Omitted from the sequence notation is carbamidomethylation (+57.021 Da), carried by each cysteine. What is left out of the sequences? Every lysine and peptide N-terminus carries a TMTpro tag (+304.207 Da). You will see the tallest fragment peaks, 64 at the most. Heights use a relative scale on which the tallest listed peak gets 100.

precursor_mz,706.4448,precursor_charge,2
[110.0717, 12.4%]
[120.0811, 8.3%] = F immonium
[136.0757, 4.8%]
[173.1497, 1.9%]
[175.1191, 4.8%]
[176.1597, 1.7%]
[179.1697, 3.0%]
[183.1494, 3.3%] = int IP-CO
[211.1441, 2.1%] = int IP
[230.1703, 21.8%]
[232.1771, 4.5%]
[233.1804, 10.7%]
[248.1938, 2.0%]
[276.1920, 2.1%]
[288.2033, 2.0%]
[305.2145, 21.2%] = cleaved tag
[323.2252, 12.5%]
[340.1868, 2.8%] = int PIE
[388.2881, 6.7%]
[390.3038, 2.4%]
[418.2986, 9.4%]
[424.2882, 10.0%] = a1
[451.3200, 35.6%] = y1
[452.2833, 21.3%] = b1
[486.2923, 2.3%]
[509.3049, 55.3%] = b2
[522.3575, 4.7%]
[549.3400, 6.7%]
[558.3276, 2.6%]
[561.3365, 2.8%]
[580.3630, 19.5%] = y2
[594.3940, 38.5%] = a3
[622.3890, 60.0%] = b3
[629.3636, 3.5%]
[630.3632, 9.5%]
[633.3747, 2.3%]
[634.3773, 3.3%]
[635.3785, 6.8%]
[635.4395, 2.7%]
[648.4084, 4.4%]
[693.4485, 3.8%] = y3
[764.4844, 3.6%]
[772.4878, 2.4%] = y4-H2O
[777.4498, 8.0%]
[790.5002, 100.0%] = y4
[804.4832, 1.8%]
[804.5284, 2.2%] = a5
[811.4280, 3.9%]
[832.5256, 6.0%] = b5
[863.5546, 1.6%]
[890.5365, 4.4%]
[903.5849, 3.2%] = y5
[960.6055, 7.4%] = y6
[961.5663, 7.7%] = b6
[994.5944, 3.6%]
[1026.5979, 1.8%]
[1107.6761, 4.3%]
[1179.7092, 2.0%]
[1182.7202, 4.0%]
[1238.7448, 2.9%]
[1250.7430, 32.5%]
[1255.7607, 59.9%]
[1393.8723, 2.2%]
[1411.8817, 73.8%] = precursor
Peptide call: FGIPIEK
Confidence in the match: secure, 99%
Elemental formula: C55[13C]14H112N10[15N]4O16 | Error: +1.3 ppm | Backbone bonds with an ion: 6 of 6 | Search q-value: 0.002 | Source protein: DNA topoisomerase I (TOP1, A0A9F2R782) | Location: 629-635 | Protein's organism: Python bivittatus | Neutral mass: 1410.875 Da

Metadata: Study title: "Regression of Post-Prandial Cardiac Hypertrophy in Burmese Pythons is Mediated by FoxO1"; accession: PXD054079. Sample species: Python bivittatus. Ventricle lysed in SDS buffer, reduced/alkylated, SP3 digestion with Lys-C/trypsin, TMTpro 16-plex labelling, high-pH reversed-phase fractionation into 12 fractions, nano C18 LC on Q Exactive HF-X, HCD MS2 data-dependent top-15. Recorded for this sample: material: heart ventricle tissue; mixed: pooled feeding timepoints (TMT multiplex). Cleaved with trypsin. Instrument: Q Exactive HF-X. Note that fragments of known charge are reported as if singly charged.